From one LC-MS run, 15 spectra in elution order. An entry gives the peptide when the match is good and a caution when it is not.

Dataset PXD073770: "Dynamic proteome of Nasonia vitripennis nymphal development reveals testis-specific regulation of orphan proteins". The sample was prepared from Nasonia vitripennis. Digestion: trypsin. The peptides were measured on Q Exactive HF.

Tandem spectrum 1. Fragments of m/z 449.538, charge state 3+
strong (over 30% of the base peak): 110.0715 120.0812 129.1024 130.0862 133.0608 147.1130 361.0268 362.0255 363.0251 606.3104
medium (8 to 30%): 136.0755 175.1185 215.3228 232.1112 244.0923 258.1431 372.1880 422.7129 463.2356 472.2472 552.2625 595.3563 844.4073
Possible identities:
- DQC[Carbamidomethyl]VTHSGSVEK [0.99]
Backbone bonds with an ion: 6 of 11
Assignments: 129.10 -> y1-H2O | 147.11 -> y1 | 110.07 -> H immonium | 606.31 -> y6 | 130.09 -> y1-NH3 | 552.26 -> y10++ | 472.25 -> y9++ | 422.71 -> y8++ | 244.09 -> b2 | 372.19 -> y7++ | 258.14 -> y2-H2O

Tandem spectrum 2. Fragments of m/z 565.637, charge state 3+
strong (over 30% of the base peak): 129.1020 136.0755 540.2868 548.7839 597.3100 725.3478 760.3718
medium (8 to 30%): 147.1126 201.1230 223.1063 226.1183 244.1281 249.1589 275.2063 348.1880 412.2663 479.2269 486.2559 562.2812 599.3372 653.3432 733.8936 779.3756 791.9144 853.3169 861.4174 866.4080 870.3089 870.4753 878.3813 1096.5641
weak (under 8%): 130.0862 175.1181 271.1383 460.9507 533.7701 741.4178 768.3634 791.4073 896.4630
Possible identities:
- IDKLEPEEDTLHKK [0.99]
Backbone bonds with an ion: 8 of 13
Assignments: 129.10 -> y1-H2O | 548.78 -> y9++ | 147.11 -> y1 | 1096.56 -> y9 | 275.21 -> y2 | 870.48 -> y7 | 733.89 -> y12++ | 599.34 -> b5 | 486.26 -> int DKLE | 201.12 -> a2 | 791.91 -> y13++ 13C | 412.27 -> y3 | 130.09 -> y1-NH3 | 791.41 -> y13++ | 741.42 -> y6

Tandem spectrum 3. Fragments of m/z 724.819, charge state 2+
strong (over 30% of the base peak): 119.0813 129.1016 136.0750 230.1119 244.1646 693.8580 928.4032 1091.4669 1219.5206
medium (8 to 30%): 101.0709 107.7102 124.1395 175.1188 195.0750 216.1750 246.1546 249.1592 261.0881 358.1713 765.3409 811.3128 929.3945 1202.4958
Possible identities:
- TQQYYYENDPK [0.99]
Backbone bonds with an ion: 5 of 10
Assignments: 244.16 -> y2 | 230.11 -> b2 | 928.40 -> y7 | 129.10 -> y1-H2O | 136.08 -> Y immonium | 1091.47 -> y8 | 1219.52 -> y9 | 101.07 -> Q immonium | 765.34 -> y6 | 358.17 -> b3 | 1202.50 -> y9-NH3

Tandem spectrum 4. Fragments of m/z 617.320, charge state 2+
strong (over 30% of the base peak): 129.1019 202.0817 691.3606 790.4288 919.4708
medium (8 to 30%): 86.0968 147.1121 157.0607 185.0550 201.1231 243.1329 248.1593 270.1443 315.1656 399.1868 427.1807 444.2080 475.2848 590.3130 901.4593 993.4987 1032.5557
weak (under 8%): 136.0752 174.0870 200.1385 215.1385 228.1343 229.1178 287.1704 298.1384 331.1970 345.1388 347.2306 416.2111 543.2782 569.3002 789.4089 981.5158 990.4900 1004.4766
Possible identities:
- SNLEVTDQVTK [0.99]
Backbone bonds with an ion: 9 of 10
Assignments: 202.08 -> b2 | 790.43 -> y7 | 691.36 -> y6 | 919.47 -> y8 | 129.10 -> y1-H2O | 86.10 -> L/I immonium | 315.17 -> b3 | 1032.56 -> y9 | 444.21 -> b4 | 201.12 -> int VT | 243.13 -> int LE | 248.16 -> y2 | 427.18 -> b4-NH3 | 590.31 -> y5 | 147.11 -> y1 | 475.28 -> y4 | 185.06 -> b2-NH3 | 901.46 -> y8-H2O | 298.14 -> b3-NH3 | 215.14 -> int LE-CO | 174.09 -> a2 | 229.12 -> int EV | 543.28 -> b5 | 345.14 -> int TDQ | 287.17 -> a3 | 416.21 -> a4 | 228.13 -> int NL | 200.14 -> int NL-CO | 347.23 -> y3

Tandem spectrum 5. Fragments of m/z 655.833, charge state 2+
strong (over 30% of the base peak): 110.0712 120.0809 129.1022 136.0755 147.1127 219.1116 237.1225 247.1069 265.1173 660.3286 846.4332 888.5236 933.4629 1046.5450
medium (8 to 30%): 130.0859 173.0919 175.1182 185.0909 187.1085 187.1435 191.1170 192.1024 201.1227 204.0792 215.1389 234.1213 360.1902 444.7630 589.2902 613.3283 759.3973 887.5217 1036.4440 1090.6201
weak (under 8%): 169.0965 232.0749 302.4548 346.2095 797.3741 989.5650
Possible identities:
- YTISSVANEAQK [0.99]
Backbone bonds with an ion: 8 of 11
Assignments: 933.46 -> y9 | 136.08 -> Y immonium | 129.10 -> y1-H2O | 237.12 -> a2 | 1046.55 -> y10 | 265.12 -> b2 | 660.33 -> y6 | 247.11 -> b2-H2O | 846.43 -> y8 | 147.11 -> y1 | 759.40 -> y7 | 360.19 -> b3-H2O | 201.12 -> int IS | 130.09 -> y1-NH3 | 187.14 -> int TI-CO | 589.29 -> y5 | 215.14 -> int TI | 187.11 -> int SV | 169.10 -> int SV-H2O | 346.21 -> y3

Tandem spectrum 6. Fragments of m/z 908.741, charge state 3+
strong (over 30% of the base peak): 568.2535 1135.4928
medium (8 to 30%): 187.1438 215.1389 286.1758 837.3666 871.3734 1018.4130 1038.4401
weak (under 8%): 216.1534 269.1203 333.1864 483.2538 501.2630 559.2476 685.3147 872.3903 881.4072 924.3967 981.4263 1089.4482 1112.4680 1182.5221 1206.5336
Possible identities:
- TIASQPGSSLQDADM[Oxidation]APGGSGSGTSDASR [0.90]
Backbone bonds with an ion: 10 of 28
Assignments: 1135.49 -> y13 | 568.25 -> y13++ | 215.14 -> b2 | 187.14 -> a2 | 286.18 -> b3 | 1038.44 -> y12 | 837.37 -> y9 | 1112.47 -> y24++ | 981.43 -> y11 | 1206.53 -> y14 | 483.25 -> b5-H2O | 924.40 -> y10 | 501.26 -> b5 | 333.19 -> y3 | 559.25 -> y13-H2O++

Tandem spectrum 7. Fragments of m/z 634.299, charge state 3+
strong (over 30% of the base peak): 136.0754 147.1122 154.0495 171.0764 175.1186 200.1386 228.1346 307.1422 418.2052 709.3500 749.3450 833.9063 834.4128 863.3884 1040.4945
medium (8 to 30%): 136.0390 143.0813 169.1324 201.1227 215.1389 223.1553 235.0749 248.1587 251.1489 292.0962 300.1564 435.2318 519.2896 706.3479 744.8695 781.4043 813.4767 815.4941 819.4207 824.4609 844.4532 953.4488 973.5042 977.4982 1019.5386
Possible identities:
- SM[Oxidation]GLEVYNKNDDLVC[Carbamidomethyl]K [0.90]
Backbone bonds with an ion: 7 of 15
Assignments: 136.08 -> Y immonium | 307.14 -> y2 | 147.11 -> y1 | 834.41 -> y14++ 13C | 833.91 -> y14++ | 171.08 -> b2-CH4SO | 749.35 -> y6 | 863.39 -> y7 | 519.29 -> y4 | 300.16 -> int GLE | 235.07 -> b2 | 292.10 -> b3

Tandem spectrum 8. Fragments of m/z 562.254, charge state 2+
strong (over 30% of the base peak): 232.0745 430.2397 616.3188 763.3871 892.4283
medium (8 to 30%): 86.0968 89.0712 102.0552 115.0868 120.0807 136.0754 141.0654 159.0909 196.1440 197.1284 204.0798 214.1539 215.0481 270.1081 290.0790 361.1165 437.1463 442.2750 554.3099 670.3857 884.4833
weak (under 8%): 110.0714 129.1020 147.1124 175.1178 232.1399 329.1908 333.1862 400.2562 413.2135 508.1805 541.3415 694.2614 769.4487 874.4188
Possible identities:
- AC[Carbamidomethyl]EFWPTGR [0.99]
Backbone bonds with an ion: 7 of 8
Assignments: 430.24 -> y4 | 892.43 -> y7 | 232.07 -> b2 | 763.39 -> y6 | 616.32 -> y5 | 361.12 -> b3 | 204.08 -> a2 | 290.08 -> int C[Carbamidomethyl]E | 437.15 -> int C[Carbamidomethyl]EF | 102.06 -> E immonium | 120.08 -> F immonium | 159.09 -> W immonium | 413.21 -> y4-NH3 | 175.12 -> y1 | 874.42 -> y7-H2O | 508.18 -> b4 | 232.14 -> y2 | 333.19 -> y3 | 694.26 -> b5

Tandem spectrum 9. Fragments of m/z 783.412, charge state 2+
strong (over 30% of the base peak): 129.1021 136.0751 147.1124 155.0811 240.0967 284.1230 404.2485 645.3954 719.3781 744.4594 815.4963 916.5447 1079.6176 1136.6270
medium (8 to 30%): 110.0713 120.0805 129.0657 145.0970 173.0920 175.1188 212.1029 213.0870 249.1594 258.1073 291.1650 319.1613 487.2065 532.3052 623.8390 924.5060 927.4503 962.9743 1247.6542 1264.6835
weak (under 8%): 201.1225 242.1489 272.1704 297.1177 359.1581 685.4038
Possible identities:
- ATEQGYTAVLQLGSK [0.99]
Backbone bonds with an ion: 12 of 14
Assignments: 1136.63 -> y11 | 916.54 -> y9 | 815.50 -> y8 | 645.40 -> y6 | 744.46 -> y7 | 136.08 -> Y immonium | 155.08 -> b2-H2O | 129.10 -> y1-H2O | 1079.62 -> y10 | 240.10 -> int EQ-H2O | 284.12 -> b3-H2O | 404.25 -> y4 | 147.11 -> y1 | 291.17 -> y3 | 258.11 -> int EQ | 532.31 -> y5 | 145.10 -> a2 | 1247.65 -> y12-NH3 | 173.09 -> b2 | 623.84 -> y12-H2O++ | 487.21 -> b5 | 1264.68 -> y12 | 359.16 -> int TEQ | 242.15 -> int LQ

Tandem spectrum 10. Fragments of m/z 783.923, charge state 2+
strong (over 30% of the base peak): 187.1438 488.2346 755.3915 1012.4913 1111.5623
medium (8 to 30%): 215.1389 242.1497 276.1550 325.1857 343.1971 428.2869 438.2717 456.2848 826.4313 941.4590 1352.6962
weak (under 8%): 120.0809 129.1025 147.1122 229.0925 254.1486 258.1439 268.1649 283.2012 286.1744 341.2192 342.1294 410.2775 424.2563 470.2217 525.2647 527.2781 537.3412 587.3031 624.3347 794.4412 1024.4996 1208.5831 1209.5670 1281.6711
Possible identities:
- TIAGIVADAPAVPDEK [0.99]
Backbone bonds with an ion: 12 of 15
Assignments: 488.23 -> y4 | 187.14 -> a2 | 1111.56 -> y11 | 1012.49 -> y10 | 755.39 -> y7 | 343.20 -> b4 | 215.14 -> b2 | 826.43 -> y8 | 941.46 -> y9 | 325.19 -> b4-H2O | 438.27 -> b5-H2O | 276.16 -> y2 | 428.29 -> a5 | 242.15 -> int IAG | 1352.70 -> y14 | 456.28 -> b5 | 587.30 -> y5 | 1281.67 -> y13 | 129.10 -> y1-H2O | 268.16 -> b3-H2O | 470.22 -> y4-H2O | 258.14 -> y2-H2O | 286.17 -> b3 | 341.22 -> int AGIV | 537.34 -> b6-H2O | 342.13 -> int PDE | 794.44 -> b9-H2O | 147.11 -> y1

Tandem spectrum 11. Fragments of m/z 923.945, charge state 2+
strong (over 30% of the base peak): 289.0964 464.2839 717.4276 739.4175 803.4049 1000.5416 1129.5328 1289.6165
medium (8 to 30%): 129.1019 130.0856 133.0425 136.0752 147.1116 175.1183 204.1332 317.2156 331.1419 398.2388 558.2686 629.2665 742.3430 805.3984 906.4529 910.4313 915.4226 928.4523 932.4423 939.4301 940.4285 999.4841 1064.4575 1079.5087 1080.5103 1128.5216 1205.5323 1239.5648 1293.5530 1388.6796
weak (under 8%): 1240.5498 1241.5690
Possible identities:
- GLC[Carbamidomethyl]QVC[Carbamidomethyl]EPGEPGVFIGK [0.99]
Backbone bonds with an ion: 9 of 16
Assignments: 1000.54 -> y10 | 717.43 -> y7 | 289.10 -> int C[Carbamidomethyl]Q | 1289.62 -> y12 | 464.28 -> y4 | 129.10 -> y1-H2O | 331.14 -> b3 | 133.04 -> C(cam) immonium | 204.13 -> y2 | 1388.68 -> y13 | 147.11 -> y1 | 558.27 -> b5 | 915.42 -> prec-NH3++ | 317.22 -> y3 | 130.09 -> y1-NH3
Likely also present: AYHEQLSVAEITNAC[Carbamidomethyl]FEPANQM[Oxidation]VK, charge 3, m/z 922.77; its peaks: 629.27 -> b5 | 742.34 -> b6 | 803.40 -> y7 | 928.45 -> b8 | 932.44 -> y8 | 999.48 -> b9 | 1079.51 -> y9 | 1128.52 -> b10

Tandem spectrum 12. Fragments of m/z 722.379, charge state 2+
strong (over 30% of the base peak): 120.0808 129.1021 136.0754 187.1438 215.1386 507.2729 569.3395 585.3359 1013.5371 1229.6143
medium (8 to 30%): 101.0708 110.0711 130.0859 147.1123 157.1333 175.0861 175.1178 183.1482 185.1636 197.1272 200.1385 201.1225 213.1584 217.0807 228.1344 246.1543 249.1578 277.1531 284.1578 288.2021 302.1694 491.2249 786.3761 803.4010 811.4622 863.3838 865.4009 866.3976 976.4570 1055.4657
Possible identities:
- IDQEFEIPVPTR [0.90]
Backbone bonds with an ion: 3 of 11
Assignments: 120.08 -> F immonium | 569.34 -> y5 | 175.12 -> y1 | 201.12 -> a2 | 101.07 -> Q immonium | 811.46 -> y7

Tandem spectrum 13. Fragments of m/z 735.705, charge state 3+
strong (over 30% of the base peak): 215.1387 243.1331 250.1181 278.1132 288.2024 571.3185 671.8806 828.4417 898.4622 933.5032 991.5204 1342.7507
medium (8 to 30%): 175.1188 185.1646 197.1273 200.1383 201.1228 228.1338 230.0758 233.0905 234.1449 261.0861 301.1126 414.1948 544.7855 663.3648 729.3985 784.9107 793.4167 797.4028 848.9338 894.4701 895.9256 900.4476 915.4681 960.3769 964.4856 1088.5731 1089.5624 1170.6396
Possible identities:
- NYDNLQDPGTEEIKQLLSK [0.90]
Backbone bonds with an ion: 5 of 18
Assignments: 671.88 -> y12++ | 250.12 -> a2 | 1342.75 -> y12 | 898.46 -> y16-NH3++ | 278.11 -> b2 | 234.14 -> y2 | 729.40 -> y13++ | 964.49 -> y17++ | 784.91 -> y14-NH3++ | 793.42 -> y14++ | 261.09 -> b2-NH3 | 663.36 -> y12-NH3++

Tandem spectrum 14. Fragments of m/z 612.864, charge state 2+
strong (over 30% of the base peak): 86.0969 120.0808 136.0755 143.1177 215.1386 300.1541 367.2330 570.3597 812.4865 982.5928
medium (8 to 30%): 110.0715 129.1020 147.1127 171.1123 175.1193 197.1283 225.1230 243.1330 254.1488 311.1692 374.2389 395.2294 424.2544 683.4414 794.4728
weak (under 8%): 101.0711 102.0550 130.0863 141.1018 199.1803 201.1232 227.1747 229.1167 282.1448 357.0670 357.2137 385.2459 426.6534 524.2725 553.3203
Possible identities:
- ELGIELPVNIK [0.99]
Backbone bonds with an ion: 7 of 10
Assignments: 86.10 -> L/I immonium | 570.36 -> y5 | 215.14 -> a2 | 812.49 -> y7 | 143.12 -> int LG-CO | 982.59 -> y9 | 300.15 -> b3 | 683.44 -> y6 | 225.12 -> b2-H2O | 129.10 -> y1-H2O | 197.13 -> int PV | 243.13 -> b2 | 374.24 -> y3 | 311.17 -> int PVN | 147.11 -> y1 | 395.23 -> b4-H2O | 171.11 -> int LG | 424.25 -> int LPVN | 794.47 -> y7-H2O | 102.06 -> a1 | 130.09 -> y1-NH3 | 282.14 -> b3-H2O | 524.27 -> b5-H2O | 357.21 -> y3-NH3

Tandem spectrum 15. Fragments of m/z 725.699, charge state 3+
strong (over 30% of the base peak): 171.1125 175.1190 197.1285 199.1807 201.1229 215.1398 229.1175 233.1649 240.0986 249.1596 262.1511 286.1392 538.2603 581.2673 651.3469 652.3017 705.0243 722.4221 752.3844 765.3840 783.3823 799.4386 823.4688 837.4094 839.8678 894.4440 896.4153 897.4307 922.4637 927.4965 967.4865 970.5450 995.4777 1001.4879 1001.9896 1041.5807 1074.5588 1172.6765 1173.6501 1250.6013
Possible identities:
- QQLDQELM[Oxidation]VFQDSLHSLK [0.60]
Assignments: 1074.56 -> y9 | 837.41 -> b7-H2O | 927.50 -> y8 | 240.10 -> b2-NH3 | 799.44 -> y7 | 894.44 -> y15-H2O++